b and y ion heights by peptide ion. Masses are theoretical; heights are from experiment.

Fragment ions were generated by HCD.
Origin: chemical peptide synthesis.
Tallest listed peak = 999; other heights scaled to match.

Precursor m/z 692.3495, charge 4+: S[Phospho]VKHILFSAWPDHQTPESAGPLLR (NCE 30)
175.119	70	y1
249.674	240	y4 2+
278.184	120	y5 2+
288.203	30	y2
379.702	60	b6 2+
401.287	70	y3
453.236	50	b7 2+
470.267	240	y9 2+
496.752	50	b8 2+
498.340	310	y4
532.228	90	b4
555.361	529	y5
625.310	40	b10 2+
626.398	210	y6
645.312	270	b5
653.349	190	y12 2+
710.863	60	y13 2+
713.430	450	y7
758.396	140	b6
759.389	999	y14 2+
842.473	90	y8
852.429	440	y15 2+
887.947	160	y16 2+
914.433	60	b15 2+
931.463	270	y17 2+
939.526	639	y9
1004.997	230	y18 2+
1027.480	70	b17 2+
1040.573	220	y10
1063.534	130	b9
1168.632	80	y11

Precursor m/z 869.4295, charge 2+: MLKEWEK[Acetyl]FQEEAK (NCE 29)
147.113	120	y1
218.150	250	y2
245.132	110	b2
347.193	100	y3
373.227	140	b3
476.235	170	y4
502.269	470	b4
604.294	170	y5
618.798	20	y9 2+
631.816	20	b9 2+
688.349	130	b5
696.337	20	b10 2+
747.367	999	y11 2+
751.362	270	y6
803.909	270	y12 2+
817.391	130	b6
921.468	380	y7
987.497	100	b7
1050.510	390	y8
1134.565	100	b8
1236.589	709	y9
1262.624	60	b9
1365.632	559	y10
1391.666	50	b10
1493.727	100	y11
1520.709	20	b11
1591.746	30	b12

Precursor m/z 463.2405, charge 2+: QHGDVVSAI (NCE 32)
132.102	999	y1
203.139	480	y2
266.125	170	b2
290.171	50	y3
323.146	50	b3
438.173	90	b4
537.242	539	b5
636.310	220	b6
723.342	170	b7
794.379	160	b8

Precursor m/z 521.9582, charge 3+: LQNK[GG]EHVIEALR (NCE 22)
242.150	200	b2
356.193	10	b3
359.240	20	y3
419.251	20	y7 2+
432.720	80	b6 2+
482.254	140	b7 2+
483.772	40	y8 2+
488.283	50	y4
538.796	40	b8 2+
598.331	10	b4
601.367	120	y5
603.317	10	b9 2+
604.841	90	y9 2+
661.862	999	y10 2+
700.435	40	y6
725.892	180	y11 2+
727.373	10	b5
837.494	10	y7
864.432	10	b6
966.537	10	y8

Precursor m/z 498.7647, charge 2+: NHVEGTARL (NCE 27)
252.109	909	b2
351.178	350	b3
359.240	10	y3
433.217	180	b8 2+
441.743	370	y8 2+
460.288	20	y4
480.220	100	b4
517.309	250	y5
537.242	10	b5
646.352	769	y6
745.420	999	y7

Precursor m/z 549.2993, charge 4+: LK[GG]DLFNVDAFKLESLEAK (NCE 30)
147.113	80	y1
218.150	180	y2
347.193	40	y3
356.229	50	b2
366.208	10	b5 2+
423.229	60	b6 2+
450.582	20	y12 3+
459.269	130	y8 2+
460.277	50	y4
471.256	110	b3
472.764	20	b7 2+
532.803	160	y9 2+
547.309	90	y5
568.322	340	y10 2+
575.314	20	y15 3+
584.340	250	b4
625.835	999	y11 2+
675.369	330	y12 2+
676.351	210	y6
731.409	250	b5
732.391	300	y13 2+
789.435	270	y7
805.925	20	y14 2+
845.452	300	b6
917.530	110	y8
1064.599	30	y9

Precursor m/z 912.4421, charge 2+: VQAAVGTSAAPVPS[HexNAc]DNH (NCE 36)
156.077	130	y1
228.134	939	b2
270.120	250	y2
299.171	999	b3
370.208	719	b4
385.147	130	y3
469.277	100	b5
526.298	40	b6
627.346	30	b7
714.378	20	b8
772.311	140	y5
785.415	50	b9
856.452	50	b10
968.432	50	y7
1039.469	10	y8
1197.538	10	y10